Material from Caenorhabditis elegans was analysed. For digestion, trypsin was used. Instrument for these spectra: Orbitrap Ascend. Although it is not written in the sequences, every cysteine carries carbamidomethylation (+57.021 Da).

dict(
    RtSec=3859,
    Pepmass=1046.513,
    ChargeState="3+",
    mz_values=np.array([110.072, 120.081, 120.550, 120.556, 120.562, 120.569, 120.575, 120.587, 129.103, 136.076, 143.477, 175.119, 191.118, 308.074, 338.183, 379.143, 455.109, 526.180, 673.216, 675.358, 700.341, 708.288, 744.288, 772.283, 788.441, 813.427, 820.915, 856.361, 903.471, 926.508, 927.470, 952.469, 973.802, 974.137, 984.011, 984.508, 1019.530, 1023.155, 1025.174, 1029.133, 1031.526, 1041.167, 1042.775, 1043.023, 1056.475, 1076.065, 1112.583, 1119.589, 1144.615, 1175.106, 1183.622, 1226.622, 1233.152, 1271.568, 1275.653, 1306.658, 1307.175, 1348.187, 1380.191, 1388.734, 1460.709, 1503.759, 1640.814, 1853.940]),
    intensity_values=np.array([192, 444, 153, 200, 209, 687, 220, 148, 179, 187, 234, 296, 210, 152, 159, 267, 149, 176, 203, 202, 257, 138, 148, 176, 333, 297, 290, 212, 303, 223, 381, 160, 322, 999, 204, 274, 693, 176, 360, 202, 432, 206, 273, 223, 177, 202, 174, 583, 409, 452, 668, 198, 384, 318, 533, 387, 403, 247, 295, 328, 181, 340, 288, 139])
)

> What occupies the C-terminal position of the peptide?
R = arginine.

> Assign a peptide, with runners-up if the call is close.
AFCM(+15.99)M(+15.99)VQSLAINVHDLMLQDITHVYR, probability 90%

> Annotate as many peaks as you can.
* 175.119 = y1 +R
* 338.183 = y2 +Y
* 675.358 = y5 +THV
* 788.441 = y6 +I
* 903.471 = y7 +D
* 1031.526 = y8 +Q
* 1144.615 = y9 +L
* 1275.653 = y10 +M
* 1388.734 = y11 +L
* 1503.759 = y12 +D
* 1640.814 = y13 +H
* 820.915 = y13²⁺
* 1853.940 = y15 +NV
* 927.470 = y15²⁺
* 984.011 = y16²⁺ +I
* 1019.530 = y17²⁺ +A
* 1076.065 = y18²⁺ +L
* 1119.589 = y19²⁺ +S
* 1183.622 = y20²⁺ +Q
* 1233.152 = y21²⁺ +V
* 1306.658 = y22²⁺ +M(+15.99)
* 1380.191 = y23²⁺ +M(+15.99)
* 973.802 = y24³⁺ +C
* 379.143 = b3 +AFC
* 526.180 = b4 +M(+15.99)
* 673.216 = b5 +M(+15.99)
* 772.283 = b6 +V
* 1175.106 = y20-NH3²⁺
* 1348.187 = y23-CH4SO²⁺
* 708.288 = b6-CH4SO
* 191.118 = a2
* 744.288 = a6
* 1025.174 = prec-CH4SO³⁺
* 308.074 = internal CM(+15.99)
* 455.109 = internal CM(+15.99)M(+15.99)
* 110.072 = imm. H
* 120.081 = imm. F
* 136.076 = imm. Y
* 974.137 = y24³⁺ iso1
* 984.508 = y16²⁺ iso1